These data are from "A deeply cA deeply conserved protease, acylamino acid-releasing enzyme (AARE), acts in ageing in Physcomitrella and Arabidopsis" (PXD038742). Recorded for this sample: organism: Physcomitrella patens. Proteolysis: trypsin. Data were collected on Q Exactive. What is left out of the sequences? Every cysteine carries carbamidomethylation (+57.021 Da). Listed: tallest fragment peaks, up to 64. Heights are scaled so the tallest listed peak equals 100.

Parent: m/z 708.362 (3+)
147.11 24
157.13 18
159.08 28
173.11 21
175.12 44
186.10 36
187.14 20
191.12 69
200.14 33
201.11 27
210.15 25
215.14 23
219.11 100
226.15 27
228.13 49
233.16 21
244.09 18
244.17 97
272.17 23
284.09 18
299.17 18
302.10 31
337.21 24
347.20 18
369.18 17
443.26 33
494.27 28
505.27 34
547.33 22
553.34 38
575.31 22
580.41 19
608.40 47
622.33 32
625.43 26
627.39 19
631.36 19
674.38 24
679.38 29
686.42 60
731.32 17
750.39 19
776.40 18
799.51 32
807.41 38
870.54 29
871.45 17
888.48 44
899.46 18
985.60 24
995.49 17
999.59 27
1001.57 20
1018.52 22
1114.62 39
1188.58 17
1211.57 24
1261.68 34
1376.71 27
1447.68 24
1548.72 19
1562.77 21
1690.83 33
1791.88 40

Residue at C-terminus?
Lysine (K).

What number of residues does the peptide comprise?
Length: 21 residues.

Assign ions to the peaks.
y1 147.11
y2 244.17
y7 686.42
y8 799.51
y9 870.54
y10 999.59
y11 1114.62
y12 1261.68
y13 1376.71
y15 1562.77
y17 1690.83
y18 1791.88
b2 219.11
b2-H2O 201.11
a2 191.12
internal GAD 244.09
internal DAD 302.10

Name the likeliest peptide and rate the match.
  FAITGADADFDEALGSGKIPK (confident)

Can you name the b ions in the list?
b2.

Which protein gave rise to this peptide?
RNA cytidine acetyltransferase (LOC112282739, A0A2K1KKE7, Physcomitrium patens), residues 973 to 993.